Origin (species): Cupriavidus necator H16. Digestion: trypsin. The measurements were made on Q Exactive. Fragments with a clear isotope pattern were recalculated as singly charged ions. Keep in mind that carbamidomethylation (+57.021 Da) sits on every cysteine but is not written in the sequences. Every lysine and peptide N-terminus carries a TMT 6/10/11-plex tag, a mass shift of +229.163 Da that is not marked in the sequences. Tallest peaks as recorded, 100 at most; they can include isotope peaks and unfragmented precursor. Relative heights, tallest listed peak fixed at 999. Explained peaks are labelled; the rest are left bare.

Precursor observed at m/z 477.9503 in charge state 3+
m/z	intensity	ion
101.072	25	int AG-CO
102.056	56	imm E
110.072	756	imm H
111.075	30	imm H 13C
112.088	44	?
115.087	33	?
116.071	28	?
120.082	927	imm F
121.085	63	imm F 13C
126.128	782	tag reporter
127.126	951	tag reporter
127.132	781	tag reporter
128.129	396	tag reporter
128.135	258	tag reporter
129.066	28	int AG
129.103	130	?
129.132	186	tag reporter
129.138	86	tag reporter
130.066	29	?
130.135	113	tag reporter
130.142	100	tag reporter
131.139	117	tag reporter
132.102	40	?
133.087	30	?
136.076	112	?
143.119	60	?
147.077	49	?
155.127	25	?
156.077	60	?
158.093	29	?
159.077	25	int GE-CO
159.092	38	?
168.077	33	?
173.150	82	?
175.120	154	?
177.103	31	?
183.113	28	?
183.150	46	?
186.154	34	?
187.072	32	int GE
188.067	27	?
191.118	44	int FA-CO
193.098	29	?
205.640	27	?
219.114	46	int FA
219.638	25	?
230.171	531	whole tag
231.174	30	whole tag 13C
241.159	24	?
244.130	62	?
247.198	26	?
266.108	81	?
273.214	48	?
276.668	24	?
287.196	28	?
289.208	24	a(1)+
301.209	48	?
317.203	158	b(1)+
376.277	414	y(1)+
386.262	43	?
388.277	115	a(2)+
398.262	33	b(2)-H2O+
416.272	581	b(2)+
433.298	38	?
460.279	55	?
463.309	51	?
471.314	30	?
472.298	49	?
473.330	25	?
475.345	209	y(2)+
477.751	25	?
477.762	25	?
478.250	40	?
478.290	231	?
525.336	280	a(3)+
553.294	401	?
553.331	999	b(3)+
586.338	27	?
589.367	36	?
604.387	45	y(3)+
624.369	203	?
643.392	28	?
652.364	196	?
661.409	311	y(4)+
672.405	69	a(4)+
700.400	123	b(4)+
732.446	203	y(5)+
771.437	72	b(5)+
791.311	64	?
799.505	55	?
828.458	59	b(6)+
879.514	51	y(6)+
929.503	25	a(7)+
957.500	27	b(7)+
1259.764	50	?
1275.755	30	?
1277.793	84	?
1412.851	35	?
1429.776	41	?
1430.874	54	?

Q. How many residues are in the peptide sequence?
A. The peptide is 9 residues long.

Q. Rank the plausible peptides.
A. SVHFAGEVK [0.99]